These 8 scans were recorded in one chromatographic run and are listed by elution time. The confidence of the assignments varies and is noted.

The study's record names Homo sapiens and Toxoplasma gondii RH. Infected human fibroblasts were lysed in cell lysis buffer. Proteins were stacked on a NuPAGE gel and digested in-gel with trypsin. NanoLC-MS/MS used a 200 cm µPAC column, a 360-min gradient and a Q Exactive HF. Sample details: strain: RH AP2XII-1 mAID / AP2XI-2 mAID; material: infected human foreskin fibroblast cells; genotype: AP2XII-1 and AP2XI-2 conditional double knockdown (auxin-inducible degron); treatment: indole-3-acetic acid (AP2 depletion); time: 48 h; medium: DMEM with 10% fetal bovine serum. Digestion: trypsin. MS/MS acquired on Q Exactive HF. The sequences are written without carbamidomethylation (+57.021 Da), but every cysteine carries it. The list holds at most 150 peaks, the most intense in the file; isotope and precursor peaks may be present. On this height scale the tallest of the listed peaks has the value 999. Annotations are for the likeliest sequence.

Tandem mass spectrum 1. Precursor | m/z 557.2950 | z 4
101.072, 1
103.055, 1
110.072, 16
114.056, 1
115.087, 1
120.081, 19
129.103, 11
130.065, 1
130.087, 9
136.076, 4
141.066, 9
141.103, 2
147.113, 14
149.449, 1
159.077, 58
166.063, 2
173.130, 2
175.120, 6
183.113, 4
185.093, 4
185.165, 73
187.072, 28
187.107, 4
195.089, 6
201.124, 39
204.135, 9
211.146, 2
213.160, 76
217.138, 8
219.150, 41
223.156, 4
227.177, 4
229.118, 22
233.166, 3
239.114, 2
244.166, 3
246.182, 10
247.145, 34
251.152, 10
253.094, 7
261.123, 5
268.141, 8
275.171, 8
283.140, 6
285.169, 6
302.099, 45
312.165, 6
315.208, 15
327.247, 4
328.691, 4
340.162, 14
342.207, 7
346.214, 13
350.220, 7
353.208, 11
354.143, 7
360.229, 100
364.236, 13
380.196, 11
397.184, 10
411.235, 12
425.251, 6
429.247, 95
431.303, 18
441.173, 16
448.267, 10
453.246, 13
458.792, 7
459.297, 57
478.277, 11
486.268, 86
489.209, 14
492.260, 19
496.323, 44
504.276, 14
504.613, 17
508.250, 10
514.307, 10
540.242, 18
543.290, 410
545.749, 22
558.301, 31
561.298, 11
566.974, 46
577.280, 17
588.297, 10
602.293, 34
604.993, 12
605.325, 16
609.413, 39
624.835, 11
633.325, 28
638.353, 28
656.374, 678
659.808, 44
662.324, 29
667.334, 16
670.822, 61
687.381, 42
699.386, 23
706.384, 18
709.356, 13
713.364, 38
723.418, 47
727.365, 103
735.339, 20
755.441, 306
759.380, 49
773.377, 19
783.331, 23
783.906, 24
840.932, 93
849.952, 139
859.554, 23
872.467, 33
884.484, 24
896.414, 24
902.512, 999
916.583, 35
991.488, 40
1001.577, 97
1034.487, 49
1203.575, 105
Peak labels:
mz,ion
147.113,y1 +K
246.182,y2 +V
496.323,y4 +HL
609.413,y5 +I
859.554,y7 +HI
916.583,y8 +G
458.792,y8²⁺
687.381,y12²⁺
504.276,y13³⁺ +H
849.952,y15²⁺ +ST
566.974,y15³⁺
187.072,b2 +DA
302.099,b3 +D
129.103,y1-H2O
130.087,y1-NH3
159.077,a2
101.072,Imm-Q
110.072,Imm-H
504.613,y13³⁺ 13C
Suggested sequence: DADLISTHDVQDGHIIHLVK (fairly confident, 90%)
Elemental formula: C97H156N28O32
Bond coverage: 11 of 19
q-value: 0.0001
Species: Toxoplasma gondii
Neutral mass: 2225.151 Da
Likely also present: IVFVLGGPGAGK/2 at m/z 557.84, with y2 204.135, b2 213.160, y3 275.171, b3 360.229, y5 429.247, b4 459.297, y6 486.268, y7 543.290, y8 656.374, y9 755.441, y10 902.512, y11 1001.577

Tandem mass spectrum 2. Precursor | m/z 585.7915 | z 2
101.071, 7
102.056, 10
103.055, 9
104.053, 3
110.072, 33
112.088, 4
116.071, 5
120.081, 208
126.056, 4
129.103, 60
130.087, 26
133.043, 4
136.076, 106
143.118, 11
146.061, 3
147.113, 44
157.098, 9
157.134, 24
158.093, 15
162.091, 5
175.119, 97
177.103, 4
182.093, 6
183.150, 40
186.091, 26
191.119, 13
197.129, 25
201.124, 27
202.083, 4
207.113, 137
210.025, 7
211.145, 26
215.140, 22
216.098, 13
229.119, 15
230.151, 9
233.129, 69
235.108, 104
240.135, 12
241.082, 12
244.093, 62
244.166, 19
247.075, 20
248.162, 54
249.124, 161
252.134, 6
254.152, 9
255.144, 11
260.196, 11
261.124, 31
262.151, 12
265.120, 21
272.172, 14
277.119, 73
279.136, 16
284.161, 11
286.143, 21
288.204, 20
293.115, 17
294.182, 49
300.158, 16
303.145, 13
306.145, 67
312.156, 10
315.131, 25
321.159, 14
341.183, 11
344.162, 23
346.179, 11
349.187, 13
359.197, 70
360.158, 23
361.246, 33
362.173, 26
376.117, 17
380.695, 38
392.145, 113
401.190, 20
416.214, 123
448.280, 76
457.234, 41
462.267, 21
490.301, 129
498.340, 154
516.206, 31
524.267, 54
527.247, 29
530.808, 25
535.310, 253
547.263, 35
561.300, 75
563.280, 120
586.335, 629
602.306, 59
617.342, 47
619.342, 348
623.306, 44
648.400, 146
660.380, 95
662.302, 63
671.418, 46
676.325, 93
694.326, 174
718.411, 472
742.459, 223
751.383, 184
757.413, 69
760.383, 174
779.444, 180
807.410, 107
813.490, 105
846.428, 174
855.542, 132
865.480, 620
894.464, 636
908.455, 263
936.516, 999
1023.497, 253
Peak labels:
mz,ion
147.113,y1 +K
248.162,y2 +T
361.246,y3 +L
448.280,y4 +S
535.310,y5 +S
648.400,y6 +I
779.444,y7 +M
894.464,y8 +D
1023.497,y9 +E
277.119,b2 +FE
392.145,b3 +D
129.103,y1-H2O
130.087,y1-NH3
230.151,y2-H2O
249.124,a2
360.158,internal DMI
376.117,internal EDM
102.056,Imm-E
104.053,Imm-M
120.081,Imm-F
Suggested sequence: FEDMISSLTK (confident, 99%)
Elemental formula: C51H83N11O18S
Bond coverage: 9 of 9
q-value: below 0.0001
Species: Toxoplasma gondii
Neutral mass: 1169.568 Da
Likely also present: AYAFVETLTR/2 at m/z 585.81, with y1 175.119, b2 235.108, b3 306.145, y4 490.301, y5 619.342, y6 718.411, y7 865.480, y8 936.516

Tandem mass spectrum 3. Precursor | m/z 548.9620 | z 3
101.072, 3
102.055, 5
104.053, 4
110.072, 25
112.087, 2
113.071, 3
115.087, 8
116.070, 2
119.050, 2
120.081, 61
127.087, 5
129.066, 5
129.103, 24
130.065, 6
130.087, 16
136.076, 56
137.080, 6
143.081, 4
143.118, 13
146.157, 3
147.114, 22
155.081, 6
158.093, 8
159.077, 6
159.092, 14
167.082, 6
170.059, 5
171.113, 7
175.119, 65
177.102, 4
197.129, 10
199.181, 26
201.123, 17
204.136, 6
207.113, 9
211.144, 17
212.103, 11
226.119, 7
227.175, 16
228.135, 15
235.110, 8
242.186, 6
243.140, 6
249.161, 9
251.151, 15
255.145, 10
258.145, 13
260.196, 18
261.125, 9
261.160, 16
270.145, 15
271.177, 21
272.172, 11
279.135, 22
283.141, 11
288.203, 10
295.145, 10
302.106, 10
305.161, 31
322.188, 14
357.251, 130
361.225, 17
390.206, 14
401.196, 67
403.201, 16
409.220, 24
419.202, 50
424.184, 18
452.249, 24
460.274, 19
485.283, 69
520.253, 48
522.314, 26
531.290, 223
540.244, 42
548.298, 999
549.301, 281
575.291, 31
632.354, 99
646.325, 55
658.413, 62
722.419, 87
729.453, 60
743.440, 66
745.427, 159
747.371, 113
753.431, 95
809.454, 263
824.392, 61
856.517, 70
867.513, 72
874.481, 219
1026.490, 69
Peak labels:
mz,ion
147.114,y1 +K
260.196,y2 +L
357.251,y3 +P
658.413,y6 +TTV
729.453,y7 +A
143.081,b2 +AA
540.244,b5 +YSF
129.103,y1-H2O
130.087,y1-NH3
242.186,y2-H2O
115.087,a2
120.081,Imm-F
136.076,Imm-Y
137.080,Imm-Y 13C
Suggested sequence: AAYSFYNVATTVPLK (confident, 98%)
Elemental formula: C78H117N17O22
Bond coverage: 7 of 14
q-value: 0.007
Species: Toxoplasma gondii
Neutral mass: 1643.864 Da

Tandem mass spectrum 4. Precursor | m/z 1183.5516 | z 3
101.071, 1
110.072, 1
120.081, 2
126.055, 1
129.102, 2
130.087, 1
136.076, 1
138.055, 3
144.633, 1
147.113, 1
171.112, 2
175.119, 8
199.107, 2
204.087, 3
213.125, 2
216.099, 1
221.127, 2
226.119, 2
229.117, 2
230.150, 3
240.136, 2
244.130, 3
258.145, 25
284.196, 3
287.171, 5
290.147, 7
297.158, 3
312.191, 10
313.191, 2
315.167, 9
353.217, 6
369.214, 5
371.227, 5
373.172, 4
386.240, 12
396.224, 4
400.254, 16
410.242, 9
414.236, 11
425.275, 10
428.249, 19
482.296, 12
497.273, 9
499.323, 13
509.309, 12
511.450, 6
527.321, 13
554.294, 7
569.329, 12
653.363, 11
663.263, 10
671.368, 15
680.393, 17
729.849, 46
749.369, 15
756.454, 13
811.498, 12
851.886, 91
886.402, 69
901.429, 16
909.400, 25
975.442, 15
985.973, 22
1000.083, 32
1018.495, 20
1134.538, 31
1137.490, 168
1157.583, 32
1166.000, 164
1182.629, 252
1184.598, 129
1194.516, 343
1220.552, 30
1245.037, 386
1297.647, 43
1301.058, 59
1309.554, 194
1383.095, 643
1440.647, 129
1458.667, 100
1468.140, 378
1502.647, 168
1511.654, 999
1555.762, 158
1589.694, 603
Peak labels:
mz,ion
175.119,y1 +R
290.147,y2 +D
886.402,y9
1458.667,y14
729.849,y14²⁺
851.886,y16²⁺ +ED
909.400,y17²⁺ +D
1137.490,y21²⁺
1166.000,y22²⁺ +G
1194.516,y23²⁺ +G
1245.037,y24²⁺ +T
1309.554,y25²⁺ +E
1383.095,y26²⁺ +F
1468.140,y28²⁺ +GI
1511.654,y29²⁺ +S
1589.694,y31²⁺ +GV
258.145,b3 +SGL
371.227,b4 +L
428.249,b5 +G
527.321,b6 +V
671.368,b8 +SG
1301.058,y25-NH3²⁺
1502.647,y29-H2O²⁺
240.136,b3-H2O
353.217,b4-H2O
410.242,b5-H2O
509.309,b6-H2O
653.363,b8-H2O
230.150,a3
400.254,a5
499.323,a6
171.112,internal GL
199.107,internal PT
216.099,internal TGG
226.119,internal GVS-H2O
244.130,internal GVS
284.196,internal GLL
101.071,Imm-Q
120.081,Imm-F
Suggested sequence: SGLLGVSGIFETGGPTEEDEDESLSRPGGQGAEDR (fairly confident, 90%)
Elemental formula: C146H230N42O61
Bond coverage: 18 of 34
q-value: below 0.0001
Species: Toxoplasma gondii
Neutral mass: 3547.633 Da

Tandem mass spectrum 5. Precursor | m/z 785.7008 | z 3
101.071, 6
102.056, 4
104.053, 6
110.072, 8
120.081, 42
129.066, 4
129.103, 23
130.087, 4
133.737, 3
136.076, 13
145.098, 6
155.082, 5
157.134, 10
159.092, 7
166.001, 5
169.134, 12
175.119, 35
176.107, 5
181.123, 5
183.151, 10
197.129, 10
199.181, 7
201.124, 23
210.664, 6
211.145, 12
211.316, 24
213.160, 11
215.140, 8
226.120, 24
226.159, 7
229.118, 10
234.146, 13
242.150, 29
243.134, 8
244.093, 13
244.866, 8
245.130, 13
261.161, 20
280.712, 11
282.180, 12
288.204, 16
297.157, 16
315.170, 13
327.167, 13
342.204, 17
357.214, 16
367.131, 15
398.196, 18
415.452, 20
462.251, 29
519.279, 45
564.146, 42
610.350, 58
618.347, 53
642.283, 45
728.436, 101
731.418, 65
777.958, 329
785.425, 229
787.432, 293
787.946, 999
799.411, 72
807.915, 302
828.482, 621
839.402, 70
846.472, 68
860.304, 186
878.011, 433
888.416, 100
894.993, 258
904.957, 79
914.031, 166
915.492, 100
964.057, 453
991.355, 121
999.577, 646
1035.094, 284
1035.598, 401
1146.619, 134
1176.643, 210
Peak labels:
mz,ion
234.146,y2 +SK
462.251,y4 +DL
519.279,y5 +G
618.347,y6 +V
731.418,y7 +L
564.146,b4
860.304,b8
991.355,b9 +M
129.103,y1-H2O
130.087,y1-NH3
357.214,y7-H2O²⁺
101.071,Imm-Q
104.053,Imm-M
120.081,Imm-F
Suggested sequence: CCQDPAAGMLQSSFALVGDLSK (fairly confident, 90%)
Elemental formula: C98H159N27O34S3
Bond coverage: 8 of 21
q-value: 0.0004
Species: Toxoplasma gondii
Neutral mass: 2354.081 Da

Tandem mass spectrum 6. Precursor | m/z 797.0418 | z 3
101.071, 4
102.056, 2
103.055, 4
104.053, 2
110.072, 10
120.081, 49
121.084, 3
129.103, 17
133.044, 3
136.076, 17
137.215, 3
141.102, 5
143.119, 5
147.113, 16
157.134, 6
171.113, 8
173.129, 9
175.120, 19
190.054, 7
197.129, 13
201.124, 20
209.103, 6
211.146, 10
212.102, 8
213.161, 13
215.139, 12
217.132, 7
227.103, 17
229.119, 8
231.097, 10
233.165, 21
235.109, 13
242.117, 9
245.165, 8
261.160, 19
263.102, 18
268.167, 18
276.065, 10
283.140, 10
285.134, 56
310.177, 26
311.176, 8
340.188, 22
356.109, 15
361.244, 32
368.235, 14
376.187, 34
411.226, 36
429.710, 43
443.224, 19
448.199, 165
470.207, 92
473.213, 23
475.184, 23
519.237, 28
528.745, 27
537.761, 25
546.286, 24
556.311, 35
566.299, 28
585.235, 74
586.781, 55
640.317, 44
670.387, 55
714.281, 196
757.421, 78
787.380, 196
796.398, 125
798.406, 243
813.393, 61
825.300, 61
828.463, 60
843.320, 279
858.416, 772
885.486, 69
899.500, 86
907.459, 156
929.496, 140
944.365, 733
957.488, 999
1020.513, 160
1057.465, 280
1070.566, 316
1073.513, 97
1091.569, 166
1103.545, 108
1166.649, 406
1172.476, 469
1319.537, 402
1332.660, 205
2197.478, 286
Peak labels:
mz,ion
147.113,y1 +K
310.177,y2 +Y
470.207,y3 +C
585.235,y4 +D
714.281,y5 +E
843.320,y6 +E
944.365,y7 +T
1057.465,y8 +L
1172.476,y9 +D
1319.537,y10 +F
285.134,b2 +FH
448.199,b3 +Y
787.380,b6 +PEL
858.416,b7 +A
429.710,b7²⁺
957.488,b8 +V
1070.566,b9 +L
1332.660,b11 +FD
129.103,y1-H2O
825.300,y6-H2O
929.496,a8
143.119,internal AV-CO
171.113,internal AV
197.129,internal LT-H2O
201.124,internal DL-CO
213.161,internal VL
215.139,internal LT
227.103,internal PE
229.119,internal DL
231.097,internal TE
233.165,internal LF-CO
235.109,internal FD-CO
261.160,internal LF
263.102,internal FD
276.065,internal DC
340.188,internal PEL
376.187,internal LFD
411.226,internal PELA
102.056,Imm-E
110.072,Imm-H
120.081,Imm-F
133.044,Imm-C(cam)
136.076,Imm-Y
121.084,Imm-F 13C
Suggested sequence: FHYPELAVLFDLTEEDCYK (confident, 99%)
Elemental formula: C111H157N23O34S
Bond coverage: 15 of 18
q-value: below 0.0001
Species: Toxoplasma gondii
Neutral mass: 2388.104 Da

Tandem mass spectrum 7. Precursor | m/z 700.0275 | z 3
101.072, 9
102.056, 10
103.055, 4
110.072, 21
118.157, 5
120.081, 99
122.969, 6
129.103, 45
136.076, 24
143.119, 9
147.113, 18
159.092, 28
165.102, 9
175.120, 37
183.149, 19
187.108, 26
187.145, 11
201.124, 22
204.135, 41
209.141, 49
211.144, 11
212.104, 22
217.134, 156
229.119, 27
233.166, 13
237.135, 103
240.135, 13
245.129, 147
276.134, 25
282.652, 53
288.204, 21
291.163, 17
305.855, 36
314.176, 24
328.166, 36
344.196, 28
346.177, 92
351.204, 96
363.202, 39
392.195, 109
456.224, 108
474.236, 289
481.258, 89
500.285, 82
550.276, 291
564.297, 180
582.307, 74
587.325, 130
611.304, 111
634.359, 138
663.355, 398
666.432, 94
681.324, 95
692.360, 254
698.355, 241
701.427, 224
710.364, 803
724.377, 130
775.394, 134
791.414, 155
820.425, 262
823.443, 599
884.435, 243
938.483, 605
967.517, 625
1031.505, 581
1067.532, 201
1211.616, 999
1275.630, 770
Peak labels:
mz,ion
147.113,y1 +K
204.135,y2 +G
351.204,y3 +F
698.355,y6 +SM(+15.99)I
884.435,y7 +W
1031.505,y8 +F
1275.630,y10 +PF
237.135,b2 +HV
481.258,b4 +PF
582.307,b5 +T
710.364,b6 +Q
823.443,b7 +I
129.103,y1-H2O
187.108,y2-NH3
634.359,y6-CH4SO
681.324,y6-NH3
564.297,b5-H2O
282.652,b5-H2O²⁺
692.360,b6-H2O
209.141,a2
183.149,internal IP-CO
211.144,internal IP
217.134,internal PF-CO
245.129,internal PF
328.166,internal PFT-H2O
344.196,internal VPF
346.177,internal PFT
392.195,internal PFF
474.236,internal PFTQ
587.325,internal PFTQI
101.072,Imm-Q
110.072,Imm-H
120.081,Imm-F
159.092,Imm-W
Suggested sequence: HVPFTQIPFFWSM(+15.99)IFGK (confident, 99%)
Elemental formula: C105H144N22O22S
Bond coverage: 11 of 16
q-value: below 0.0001
Species: Toxoplasma gondii
Neutral mass: 2097.061 Da

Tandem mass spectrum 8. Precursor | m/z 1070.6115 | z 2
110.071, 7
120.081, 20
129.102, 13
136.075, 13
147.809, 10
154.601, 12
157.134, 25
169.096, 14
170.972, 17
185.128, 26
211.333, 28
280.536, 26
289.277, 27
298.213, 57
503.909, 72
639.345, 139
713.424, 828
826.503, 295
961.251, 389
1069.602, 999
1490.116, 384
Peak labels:
mz,ion
713.424,y6
826.503,y7 +L
185.128,b2 +AL
298.213,b3 +L
129.102,y1-H2O
157.134,a2
120.081,Imm-F
Suggested sequence: ALLACFDSPLLLLPLLNEK (tentative, 60%)
Neutral mass: 2139.208 Da